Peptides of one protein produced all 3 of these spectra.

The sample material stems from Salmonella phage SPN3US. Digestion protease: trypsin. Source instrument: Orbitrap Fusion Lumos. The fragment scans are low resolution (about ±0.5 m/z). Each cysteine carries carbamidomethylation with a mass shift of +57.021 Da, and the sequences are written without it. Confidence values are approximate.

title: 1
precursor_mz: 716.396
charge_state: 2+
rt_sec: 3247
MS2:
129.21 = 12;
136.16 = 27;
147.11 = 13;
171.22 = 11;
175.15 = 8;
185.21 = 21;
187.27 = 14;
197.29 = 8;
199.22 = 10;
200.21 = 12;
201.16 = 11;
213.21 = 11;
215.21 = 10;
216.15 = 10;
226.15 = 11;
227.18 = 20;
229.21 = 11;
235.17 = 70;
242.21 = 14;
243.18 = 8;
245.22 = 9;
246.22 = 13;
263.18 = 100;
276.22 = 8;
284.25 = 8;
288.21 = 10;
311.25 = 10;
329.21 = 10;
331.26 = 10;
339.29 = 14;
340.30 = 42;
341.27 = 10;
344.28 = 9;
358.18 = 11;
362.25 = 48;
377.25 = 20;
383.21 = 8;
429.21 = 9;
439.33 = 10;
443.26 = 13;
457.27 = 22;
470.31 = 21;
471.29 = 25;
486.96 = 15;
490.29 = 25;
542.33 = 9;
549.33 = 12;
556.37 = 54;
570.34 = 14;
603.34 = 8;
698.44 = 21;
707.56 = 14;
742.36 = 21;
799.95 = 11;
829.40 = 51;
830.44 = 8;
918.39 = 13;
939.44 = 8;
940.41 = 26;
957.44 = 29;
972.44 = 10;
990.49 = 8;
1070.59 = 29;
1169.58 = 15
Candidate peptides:
1) YVVIQSGEPQLAK: almost certain, 99%
Identified fragments:
y(1)	147.11
y(3)	331.26
y(5)	556.37
y(7)	742.36
y(8)	829.40
y(9)	957.44
y(10)	1070.59
y(11)	1169.58
b(2)	263.18
b(3)	362.25
b(5)	603.34
y(2)-H2O	200.21
y(9)-H2O	939.44
y(9)-NH3	940.41
b(3)-H2O	344.28
b(4)-H2O	457.27
a(2)	235.17
p-H2O^2	707.56
y(8) 13C	830.44

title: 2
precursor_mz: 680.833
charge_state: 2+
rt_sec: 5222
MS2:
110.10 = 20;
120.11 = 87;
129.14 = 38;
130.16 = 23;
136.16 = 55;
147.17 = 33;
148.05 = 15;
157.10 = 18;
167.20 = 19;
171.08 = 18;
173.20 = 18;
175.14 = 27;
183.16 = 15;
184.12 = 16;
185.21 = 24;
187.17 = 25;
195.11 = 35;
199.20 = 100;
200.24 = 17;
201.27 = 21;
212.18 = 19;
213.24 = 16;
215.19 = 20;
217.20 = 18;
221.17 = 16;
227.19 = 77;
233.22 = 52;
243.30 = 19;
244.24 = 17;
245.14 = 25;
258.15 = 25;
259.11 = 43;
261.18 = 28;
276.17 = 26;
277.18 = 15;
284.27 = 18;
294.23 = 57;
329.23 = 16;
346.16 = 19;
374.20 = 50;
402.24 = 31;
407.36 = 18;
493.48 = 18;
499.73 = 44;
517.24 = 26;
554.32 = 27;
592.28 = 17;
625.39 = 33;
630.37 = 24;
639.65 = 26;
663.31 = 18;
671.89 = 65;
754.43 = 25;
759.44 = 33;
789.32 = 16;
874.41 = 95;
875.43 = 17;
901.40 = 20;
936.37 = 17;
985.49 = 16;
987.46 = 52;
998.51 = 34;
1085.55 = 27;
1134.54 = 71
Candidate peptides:
1) QM(+15.99)SPFEAFIFK: almost certain, 99%
Identified fragments:
y(1)	147.17
y(2)	294.23
y(3)	407.36
y(4)	554.32
y(5)	625.39
y(6)	754.43
y(7)	901.40
y(8)	998.51
y(8)^2	499.73
y(9)	1085.55
y(1)-H2O	129.14
b(2)-H2O	258.15
b(2)-NH3	259.11
b(3)-NH3	346.16
b(7)-H2O	789.32
b(8)-H2O	936.37
b(2) or y(2)-H2O	276.17
p-H2O^2	671.89
imm(F)	120.11

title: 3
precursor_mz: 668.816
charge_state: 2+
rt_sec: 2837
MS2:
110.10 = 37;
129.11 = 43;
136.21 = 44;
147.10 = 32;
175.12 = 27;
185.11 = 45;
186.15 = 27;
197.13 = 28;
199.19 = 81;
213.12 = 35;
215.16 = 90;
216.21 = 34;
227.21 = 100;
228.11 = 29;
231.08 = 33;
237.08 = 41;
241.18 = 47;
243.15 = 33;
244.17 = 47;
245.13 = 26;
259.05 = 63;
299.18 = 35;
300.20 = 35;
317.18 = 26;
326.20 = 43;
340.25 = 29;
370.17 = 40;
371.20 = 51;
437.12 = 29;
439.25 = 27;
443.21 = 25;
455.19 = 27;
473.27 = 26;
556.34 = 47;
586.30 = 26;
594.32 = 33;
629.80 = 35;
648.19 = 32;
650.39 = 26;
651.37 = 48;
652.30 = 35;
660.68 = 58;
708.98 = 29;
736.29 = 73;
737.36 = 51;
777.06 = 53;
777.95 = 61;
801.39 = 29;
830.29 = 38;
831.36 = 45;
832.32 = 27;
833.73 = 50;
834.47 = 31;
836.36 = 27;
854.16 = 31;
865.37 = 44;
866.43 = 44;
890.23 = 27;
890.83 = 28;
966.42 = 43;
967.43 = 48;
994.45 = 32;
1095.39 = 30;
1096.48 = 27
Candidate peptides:
1) ELTYDEIDNPK: almost certain, 99%
Identified fragments:
y(1)	147.10
y(2)	244.17
y(4)	473.27
y(5)	586.30
y(7)	830.29
b(2)	243.15
y(1)-H2O	129.11
y(3)-H2O	340.25
y(4)-H2O	455.19
b(3)-H2O	326.20
a(2)	215.16
a(7)	836.36
imm(Y)	136.21

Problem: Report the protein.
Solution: Uncharacterized protein (SPN3US_0077, G5DEH0).

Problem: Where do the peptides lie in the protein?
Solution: ELTYDEIDNPK (46-56), QMSPFEAFIFK (68-78), YVVIQSGEPQLAK (250-262).

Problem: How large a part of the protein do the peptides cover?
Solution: A total of 35 of 592 residues (6%).